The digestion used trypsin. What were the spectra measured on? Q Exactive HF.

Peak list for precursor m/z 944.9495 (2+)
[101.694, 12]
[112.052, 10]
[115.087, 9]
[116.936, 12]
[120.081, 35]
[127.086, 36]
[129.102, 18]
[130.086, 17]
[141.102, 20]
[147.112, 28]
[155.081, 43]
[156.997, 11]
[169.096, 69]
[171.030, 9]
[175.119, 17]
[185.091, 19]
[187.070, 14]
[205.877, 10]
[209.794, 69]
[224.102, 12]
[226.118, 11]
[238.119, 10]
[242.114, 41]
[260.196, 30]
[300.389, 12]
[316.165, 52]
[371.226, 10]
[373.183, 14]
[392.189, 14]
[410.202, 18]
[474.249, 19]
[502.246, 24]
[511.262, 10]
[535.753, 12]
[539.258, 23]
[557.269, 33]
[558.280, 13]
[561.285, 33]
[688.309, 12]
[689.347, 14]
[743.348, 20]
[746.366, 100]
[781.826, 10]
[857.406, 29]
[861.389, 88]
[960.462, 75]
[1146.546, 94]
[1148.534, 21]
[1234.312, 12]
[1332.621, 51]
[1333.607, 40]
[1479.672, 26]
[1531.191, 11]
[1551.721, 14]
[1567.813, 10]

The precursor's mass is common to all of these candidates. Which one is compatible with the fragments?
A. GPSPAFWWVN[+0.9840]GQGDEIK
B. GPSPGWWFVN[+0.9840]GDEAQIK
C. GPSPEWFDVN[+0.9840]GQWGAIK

Option: A; peptide: GPSPAFWWVN[+0.9840]GQGDEIK. Matched fragment ions of the b and y series: 15 for A, 5 for B and 4 for C.

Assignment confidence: firm
Matched peaks:
| m/z | ion |
|---|---|
| 147.11 | y1 |
| 260.20 | y2 |
| 561.29 | y5 |
| 689.35 | y6 |
| 746.37 | y7 |
| 861.39 | y8 |
| 960.46 | y9 |
| 1146.55 | y10 |
| 1332.62 | y11 |
| 1479.67 | y12 |
| 155.08 | b2 |
| 242.11 | b3 |
| 410.20 | b5 |
| 557.27 | b6 |
| 743.35 | b7 |
| 129.10 | y1-H2O |
| 130.09 | y1-NH3 |
| 371.23 | y3-H2O |
| 224.10 | b3-H2O |
| 392.19 | b5-H2O |
| 539.26 | b6-H2O |
| 127.09 | a2 |
| 141.10 | internal PA-CO |
| 169.10 | internal PA |
| 185.09 | internal PS |
| 316.17 | internal PAF |
| 502.25 | internal PAFW |
| 120.08 | immonium F |